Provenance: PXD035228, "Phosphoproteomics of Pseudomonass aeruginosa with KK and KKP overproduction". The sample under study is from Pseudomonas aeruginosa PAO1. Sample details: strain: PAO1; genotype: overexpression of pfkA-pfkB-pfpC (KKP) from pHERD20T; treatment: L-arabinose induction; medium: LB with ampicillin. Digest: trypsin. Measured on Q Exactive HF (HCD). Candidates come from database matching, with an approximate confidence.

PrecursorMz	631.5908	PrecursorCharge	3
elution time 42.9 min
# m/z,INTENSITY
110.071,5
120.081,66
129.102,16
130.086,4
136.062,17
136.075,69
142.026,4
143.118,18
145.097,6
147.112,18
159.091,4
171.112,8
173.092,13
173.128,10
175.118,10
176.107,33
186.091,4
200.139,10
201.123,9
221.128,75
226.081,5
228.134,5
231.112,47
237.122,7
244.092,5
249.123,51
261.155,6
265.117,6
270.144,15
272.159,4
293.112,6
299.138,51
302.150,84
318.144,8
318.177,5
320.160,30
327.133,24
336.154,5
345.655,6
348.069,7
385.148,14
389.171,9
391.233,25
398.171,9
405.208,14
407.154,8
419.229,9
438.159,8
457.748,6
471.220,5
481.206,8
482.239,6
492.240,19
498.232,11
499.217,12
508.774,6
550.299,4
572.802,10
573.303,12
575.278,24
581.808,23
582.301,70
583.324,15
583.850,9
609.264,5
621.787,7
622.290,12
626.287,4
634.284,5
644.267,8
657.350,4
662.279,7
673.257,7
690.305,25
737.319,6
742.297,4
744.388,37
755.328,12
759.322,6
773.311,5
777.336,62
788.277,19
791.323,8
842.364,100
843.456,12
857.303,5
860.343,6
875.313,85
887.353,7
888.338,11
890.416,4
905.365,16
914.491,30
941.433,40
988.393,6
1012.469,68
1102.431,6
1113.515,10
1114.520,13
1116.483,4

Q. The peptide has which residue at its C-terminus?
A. That is lysine (K).

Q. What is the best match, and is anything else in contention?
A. YYATYENISDT(+79.97)SSGNK (95%)

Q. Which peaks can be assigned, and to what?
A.
m/z 129.102: y1-H2O
m/z 130.086: y1-NH3
m/z 136.075: imm(Y)
m/z 147.112: y1
m/z 261.155: y2
m/z 299.138: a2
m/z 318.144: internal YAT-H2O
m/z 318.177: y3
m/z 327.133: b2
m/z 336.154: internal YAT
m/z 345.655: y7-H3PO4(2+)
m/z 389.171: y8-H3PO4(2+)
m/z 398.171: b3
m/z 405.208: y4
m/z 407.154: internal YEN
m/z 438.159: y8(2+)
m/z 471.220: a4
m/z 481.206: b4-H2O
m/z 492.240: y5
m/z 499.217: b4
m/z 575.278: y6-H3PO4
m/z 634.284: a5
m/z 644.267: b5-H2O
m/z 662.279: b5
m/z 673.257: y6
m/z 690.305: y7-H3PO4
m/z 773.311: b6-H2O
m/z 777.336: y8-H3PO4
m/z 788.277: y7
m/z 791.323: b6
m/z 857.303: y8-H2O
m/z 875.313: y8
m/z 887.353: b7-H2O
m/z 888.338: b7-NH3
m/z 890.416: y9-H3PO4
m/z 905.365: b7
m/z 988.393: y9
m/z 1102.431: y10

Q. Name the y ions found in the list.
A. y1, y2, y3, y4, y5, y6, y7, y8, y9 and y10.

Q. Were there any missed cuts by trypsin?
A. No missed cleavages.